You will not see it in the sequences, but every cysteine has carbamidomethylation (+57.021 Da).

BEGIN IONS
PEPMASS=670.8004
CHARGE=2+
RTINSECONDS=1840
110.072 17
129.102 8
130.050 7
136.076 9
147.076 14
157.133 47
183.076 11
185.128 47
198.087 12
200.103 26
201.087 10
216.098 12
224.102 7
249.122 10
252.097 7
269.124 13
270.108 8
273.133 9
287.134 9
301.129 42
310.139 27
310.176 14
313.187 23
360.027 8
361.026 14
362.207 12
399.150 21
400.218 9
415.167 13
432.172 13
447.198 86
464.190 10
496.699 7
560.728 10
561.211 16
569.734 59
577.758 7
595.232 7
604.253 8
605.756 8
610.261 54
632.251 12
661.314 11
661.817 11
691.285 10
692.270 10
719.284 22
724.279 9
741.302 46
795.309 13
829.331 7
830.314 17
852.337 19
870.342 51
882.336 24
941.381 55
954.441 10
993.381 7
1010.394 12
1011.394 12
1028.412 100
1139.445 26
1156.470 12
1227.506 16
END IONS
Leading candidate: LAQSAEMYHYQ (prob. 0.99)
Modified residues: none
Elemental formula: C59H85N15O19S
Precursor error: -0.3 ppm
Share of listed intensity explained: 75%
Backbone bonds with an ion: 10 of 10
Source protein: Neural proliferation differentiation and control protein 1 (NPDC1, Q9NQX5)
Residues: 242-252
Neutral mass: 1339.586 Da
Order taken from the database: none
Peak identities: 1028.412 y8 | 447.198 y3 | 569.734 y9-H2O^2 | 941.381 y7 | 610.261 y4 | 870.342 y6 | 157.133 a2 | 185.128 b2 | 741.302 y5 | 301.129 int YH | 310.139 y2 | 1139.445 y9-NH3 | 200.103 int AQ | 313.187 b3 | 852.337 y6-H2O | 110.072 Imm-H | 1227.506 y10 | 561.211 int EMYH | 147.076 y1 | 269.124 int AQS-H2O | 432.172 int MYH | 1011.394 y8-NH3 | 1156.470 y9 | 216.098 int QS | 198.087 int QS-H2O | 1010.394 y8-H2O | 183.076 int AE-H2O | 201.087 int AE | 464.190 int YHY | 400.218 b4 | 724.279 y5-NH3 | 136.076 Imm-Y | 273.133 int YH-CO | 287.134 int AQS | 130.050 y1-NH3 | 595.232 int MYHY

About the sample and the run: The sample was obtained from Homo sapiens. Note that fragmentation was by HCD.